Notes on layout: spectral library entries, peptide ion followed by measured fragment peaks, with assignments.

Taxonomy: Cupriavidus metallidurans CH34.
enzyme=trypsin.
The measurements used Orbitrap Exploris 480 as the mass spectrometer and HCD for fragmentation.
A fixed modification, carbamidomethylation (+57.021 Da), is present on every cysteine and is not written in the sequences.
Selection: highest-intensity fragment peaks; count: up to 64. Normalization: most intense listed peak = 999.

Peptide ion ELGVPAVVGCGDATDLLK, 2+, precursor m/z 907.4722
157.097; 58 [int. GV]
157.303; 47
169.097; 619 [int. PA]
171.112; 42 [int. LG]
171.149; 42 [int. VV-28]
186.123; 33
197.128; 133 [int. VP]
199.143; 36 [int. VV]
215.139; 281 [a2]
225.123; 636 [b2-18]
226.123; 39
228.135; 61
240.172; 40
243.133; 215 [b2]
254.150; 322 [int. GVP]
256.143; 51
260.197; 55 [y2]
268.165; 594 [int. VPA]
282.145; 210 [b3-18]
300.155; 671 [b3]
325.187; 62 [int. GVPA]
333.187; 36
339.238; 124
353.218; 260
367.234; 147 [int. LGVP]
371.230; 245 [a4]
373.282; 66 [y3]
381.212; 54 [b4-18]
399.224; 77 [b4]
488.308; 58 [y4]
584.284; 43 [int. PAVVGC]
589.354; 74 [y5]
659.211; 33
660.391; 169 [y6]
666.391; 47
677.219; 43
708.365; 195 [y14^2+]
756.333; 84
775.423; 53 [y7]
776.287; 60
790.305; 41
827.367; 57
832.443; 131 [y8]
833.436; 36
843.430; 38
885.367; 45
889.367; 42
903.404; 47
928.421; 51
992.465; 143 [y9]
1016.503; 55
1043.446; 222
1044.436; 95
1049.493; 695 [y10]
1080.490; 38
1085.581; 49
1138.526; 40
1148.561; 540 [y11]
1156.538; 107
1247.629; 226 [y12]
1269.626; 50
1318.662; 126 [y13]
1397.720; 70 [y14-18]
1415.720; 999 [y14]
Certainty: 99%

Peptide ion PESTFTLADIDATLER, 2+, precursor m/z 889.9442
157.133; 77
159.093; 57
169.097; 122
169.134; 177
171.114; 97
175.119; 399 [y1]
187.143; 55 [int. TL-28]
197.129; 121 [int. TL-18]
199.107; 566 [a2]
201.123; 60
204.135; 51
215.139; 56 [int. TL]
217.082; 55 [int. ES]
227.102; 849 [b2]
228.101; 72
276.134; 74
296.125; 160 [b3-18]
314.134; 421 [b3]
318.145; 65
330.164; 53
370.163; 57
379.162; 140
385.220; 57
387.188; 57 [a4]
397.171; 295 [b4-18]
415.183; 151 [b4]
419.196; 75
441.201; 78
445.204; 60
498.240; 52
516.245; 62
518.296; 79 [y4]
526.238; 68
534.259; 158 [a5]
544.244; 129 [b5-18]
562.254; 67 [b5]
589.329; 598 [y5]
594.303; 52
645.295; 137 [b6-18]
704.354; 269 [y6]
705.372; 69
714.340; 53
730.371; 66
817.441; 574 [y7]
843.437; 55
872.447; 63
880.994; 80
881.478; 59
932.469; 484 [y8]
935.440; 62
1003.504; 999 [y9]
1098.544; 80
1116.585; 695 [y10]
1173.616; 55
1217.636; 910 [y11]
1346.711; 64
1364.713; 452 [y12]
1465.755; 247 [y13]
1466.740; 185
1534.764; 59 [y14-18]
1552.785; 587 [y14]
1554.776; 66
1681.842; 113 [y15]
1682.803; 75
Certainty: 99%